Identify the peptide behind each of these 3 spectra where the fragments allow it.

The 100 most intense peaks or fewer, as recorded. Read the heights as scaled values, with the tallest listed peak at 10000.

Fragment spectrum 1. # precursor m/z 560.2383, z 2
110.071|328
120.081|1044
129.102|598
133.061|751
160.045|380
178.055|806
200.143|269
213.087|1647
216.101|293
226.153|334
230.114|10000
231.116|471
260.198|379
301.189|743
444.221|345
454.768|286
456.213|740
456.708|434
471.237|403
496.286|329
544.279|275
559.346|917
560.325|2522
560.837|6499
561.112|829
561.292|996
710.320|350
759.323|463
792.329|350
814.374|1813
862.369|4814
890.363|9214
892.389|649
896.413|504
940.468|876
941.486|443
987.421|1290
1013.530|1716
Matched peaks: y(6) 890.363 | b(2) 230.114 | b(2)-17 213.087 | immonium F 120.081 | b(2) iso1 231.116
Best hit: QTFC(+57.02)FM(+15.99)NR
Conf.: 45%
Could also be: nothing close

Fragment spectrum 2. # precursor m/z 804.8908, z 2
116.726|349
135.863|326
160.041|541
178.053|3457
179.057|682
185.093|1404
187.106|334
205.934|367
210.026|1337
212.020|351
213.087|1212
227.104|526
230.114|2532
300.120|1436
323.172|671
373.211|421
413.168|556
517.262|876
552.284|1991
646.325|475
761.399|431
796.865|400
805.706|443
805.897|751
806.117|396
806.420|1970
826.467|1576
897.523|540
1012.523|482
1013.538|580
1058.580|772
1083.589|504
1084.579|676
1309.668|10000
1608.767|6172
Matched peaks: y(3) 373.211 | y(5) 517.262 | y(8) 826.467 | y(10) 1012.523 | y(11) 1083.589 | y(13) 1309.668 | b(2) 213.087 | b(3) 300.120 | y(13)-18^2+ 646.325 | a(2) 185.093 | internal PE 227.104 | internal PEAD 413.168
Best hit: DPSPEADAPVLGSPEK
Conf.: 90%
Could also be: nothing close

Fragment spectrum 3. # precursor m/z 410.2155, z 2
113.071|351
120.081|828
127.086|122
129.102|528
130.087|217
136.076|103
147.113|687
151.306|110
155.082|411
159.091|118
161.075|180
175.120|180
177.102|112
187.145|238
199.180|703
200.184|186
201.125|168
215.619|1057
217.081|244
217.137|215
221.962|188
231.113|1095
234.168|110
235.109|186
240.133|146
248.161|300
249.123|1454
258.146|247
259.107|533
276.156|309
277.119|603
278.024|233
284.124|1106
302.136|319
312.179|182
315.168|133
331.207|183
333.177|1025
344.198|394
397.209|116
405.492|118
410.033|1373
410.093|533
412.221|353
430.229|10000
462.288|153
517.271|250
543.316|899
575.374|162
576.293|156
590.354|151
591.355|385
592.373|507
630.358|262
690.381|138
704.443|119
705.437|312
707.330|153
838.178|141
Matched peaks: y(1) 147.113 | y(2) 276.156 | y(3) 333.177 | y(4) 430.229 | y(4)^2+ 215.619 | y(5) 543.316 | y(6) 690.381 | b(2) 277.119 | y(1)-18 129.102 | y(1)-17 130.087 | y(2)-18 258.146 | y(3)-18 315.168 | y(4)-18 412.221 | b(2)-18 259.107 | a(2) 249.123 | internal PG-28 127.086 | internal PG 155.082 | internal PGE 284.124 | internal IPGE 397.209 | immonium F 120.081
Best hit: EFIPGEK
Conf.: 99%
Could also be: nothing close

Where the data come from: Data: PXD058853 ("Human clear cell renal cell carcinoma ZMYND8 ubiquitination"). Organism: Homo sapiens. The study asks how the ubiquitin ligase adaptor SPOP modifies ZMYND8 in clear cell renal cell carcinoma and drives mTOR inhibitor resistance. For this dataset, tagged ZMYND8 was co-expressed with ubiquitin and SPOP in 293T cells and immunopurified (anti-HA or anti-Flag) to map ubiquitination sites. The protein sample was treated with trypsin for digestion. Recorded on LTQ Orbitrap Elite. These are deconvoluted peaks, so an ion of higher charge, the precursor included, can appear at its 1+ m/z.